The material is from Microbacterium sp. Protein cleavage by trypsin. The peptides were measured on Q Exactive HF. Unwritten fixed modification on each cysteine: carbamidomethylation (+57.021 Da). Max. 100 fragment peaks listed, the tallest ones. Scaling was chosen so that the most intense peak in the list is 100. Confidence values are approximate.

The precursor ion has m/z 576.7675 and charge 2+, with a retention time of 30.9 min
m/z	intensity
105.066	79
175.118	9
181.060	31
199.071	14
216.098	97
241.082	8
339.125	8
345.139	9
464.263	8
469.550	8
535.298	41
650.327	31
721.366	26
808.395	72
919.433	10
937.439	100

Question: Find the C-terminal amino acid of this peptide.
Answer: That is arginine (R).

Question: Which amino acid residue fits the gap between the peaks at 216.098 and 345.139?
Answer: The gap amounts to 129.041; the matching residue is glutamate (E) at residue mass 129.043.

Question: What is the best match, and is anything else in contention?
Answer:
1. SQESADAFAAR, 0.99

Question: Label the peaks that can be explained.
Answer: 175.118: y1; 199.071: b2-NH3; 216.098: b2; 345.139: b3; 464.263: y4; 535.298: y5; 650.327: y6; 721.366: y7; 808.395: y8; 919.433: y9-H2O; 937.439: y9

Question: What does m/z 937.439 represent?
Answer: The signal at m/z 937.439 is annotated y9: the last 9 residues (ESADAFAAR), charge 1+.

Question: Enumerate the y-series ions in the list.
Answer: y1, y4, y5, y6, y7, y8 and y9.

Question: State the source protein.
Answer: Gfo/Idh/MocA family oxidoreductase (NMQ05_12830, A0ACD4B366, Microbacterium maritypicum), residues 36 to 46; number of other genes with the same peptide: 2.